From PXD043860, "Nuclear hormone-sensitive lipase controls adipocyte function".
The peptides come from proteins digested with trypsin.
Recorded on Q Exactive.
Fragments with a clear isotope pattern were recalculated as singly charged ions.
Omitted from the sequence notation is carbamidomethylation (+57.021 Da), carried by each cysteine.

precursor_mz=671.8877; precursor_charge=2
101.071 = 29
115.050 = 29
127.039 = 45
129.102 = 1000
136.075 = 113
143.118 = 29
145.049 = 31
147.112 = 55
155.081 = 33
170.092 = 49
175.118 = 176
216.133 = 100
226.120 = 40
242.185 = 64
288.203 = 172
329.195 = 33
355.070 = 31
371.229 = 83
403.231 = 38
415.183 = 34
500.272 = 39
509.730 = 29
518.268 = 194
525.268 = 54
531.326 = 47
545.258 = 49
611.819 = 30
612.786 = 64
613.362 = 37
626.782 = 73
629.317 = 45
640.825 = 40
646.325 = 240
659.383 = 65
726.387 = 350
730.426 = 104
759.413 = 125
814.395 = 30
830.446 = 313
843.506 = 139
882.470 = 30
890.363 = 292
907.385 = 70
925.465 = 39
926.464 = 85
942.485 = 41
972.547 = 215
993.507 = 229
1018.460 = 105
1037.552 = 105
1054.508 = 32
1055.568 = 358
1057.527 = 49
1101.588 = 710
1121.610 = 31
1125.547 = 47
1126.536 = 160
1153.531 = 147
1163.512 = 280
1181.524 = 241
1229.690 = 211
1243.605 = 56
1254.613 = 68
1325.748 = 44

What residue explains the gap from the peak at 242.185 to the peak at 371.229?
The peaks are 129.044 apart, matching glutamate (E) with residue mass 129.043.

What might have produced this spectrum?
{"LKEELAQKDIR": 0.99}

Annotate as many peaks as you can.
Q immonium at 101.071, y1 at 175.118, b2 at 242.185, y2 at 288.203, b3 at 371.229, y3 at 403.231, b4 at 500.272, y4 at 531.326, b5 at 613.362, y5 at 659.383, y6 at 730.426, y7 at 843.506, y8 at 972.547, b9-18 at 1037.552, b9 at 1055.568, y9 at 1101.588, y10 at 1229.690

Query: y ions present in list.
y1, y2, y3, y4, y5, y6, y7, y8, y9 and y10.

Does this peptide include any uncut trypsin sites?
2, namely after K2 and K8.